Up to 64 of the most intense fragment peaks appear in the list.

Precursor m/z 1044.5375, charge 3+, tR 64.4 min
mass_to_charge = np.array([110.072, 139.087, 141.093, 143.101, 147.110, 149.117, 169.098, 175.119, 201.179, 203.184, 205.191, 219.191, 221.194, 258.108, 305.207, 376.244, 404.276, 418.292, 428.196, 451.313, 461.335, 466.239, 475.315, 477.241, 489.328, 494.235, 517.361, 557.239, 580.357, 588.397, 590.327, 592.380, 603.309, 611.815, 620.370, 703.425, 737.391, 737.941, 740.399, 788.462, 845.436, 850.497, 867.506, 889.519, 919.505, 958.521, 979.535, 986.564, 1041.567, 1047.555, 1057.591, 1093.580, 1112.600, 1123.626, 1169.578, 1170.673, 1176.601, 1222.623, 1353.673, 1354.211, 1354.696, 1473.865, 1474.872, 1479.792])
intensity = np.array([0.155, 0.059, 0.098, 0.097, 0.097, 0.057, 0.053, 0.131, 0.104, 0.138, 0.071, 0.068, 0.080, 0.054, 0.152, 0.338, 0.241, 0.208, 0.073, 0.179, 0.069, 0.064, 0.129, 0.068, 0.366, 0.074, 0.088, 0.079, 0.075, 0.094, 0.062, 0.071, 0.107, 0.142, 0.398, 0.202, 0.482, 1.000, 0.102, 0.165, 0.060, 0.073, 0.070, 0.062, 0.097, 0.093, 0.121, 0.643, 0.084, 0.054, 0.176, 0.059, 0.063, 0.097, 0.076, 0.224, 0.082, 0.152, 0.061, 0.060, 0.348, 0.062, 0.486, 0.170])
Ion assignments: 986.56: y10 | 620.37: b3 | 489.33: b2 | 376.24: b1 | 1479.79: y15 | 788.46: b5 | 110.07: imm(H) | 175.12: y1 | 740.40: y15^2+ | 919.51: b6 | 1123.63: y11 | 1176.60: b8 | 557.24: int PAMQE | 494.24: int PSTAH | 428.20: int PAMQ | 592.38: a3 | 461.34: a2 | 477.24: y5 | 590.33: y6 | 889.52: y9 | 1047.56: b7
Rank 1: [iTRAQ8plex]-ALMPAMQELTFDPSTAHPSLVLSASGR
Probability: 0.99
Modified residues: an iTRAQ 8-plex tag on the N-terminus; Precursor mass error: -6.1 ppm; Share of listed intensity explained: 34%; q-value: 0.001; Precursor neutral mass: 3130.591 Da; Order not fixed by the main ion series: P4-A5, L9-D12, P13-A16, S19-V21, S23-G26

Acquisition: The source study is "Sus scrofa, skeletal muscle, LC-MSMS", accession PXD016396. The sample is from Sus scrofa domesticus. Experimental condition: run type: fraction series; strain: Duroc x Landrace x Large White crossbred; material: longissimus dorsi skeletal muscle; multiplexed diets: control (1.31% lysine), lysine deficiency (0.83% lysine), lysine rescue, pooled reference; fraction: 12. Proteolysis: trypsin. Note that the data were acquired on Orbitrap Fusion with HCD fragmentation.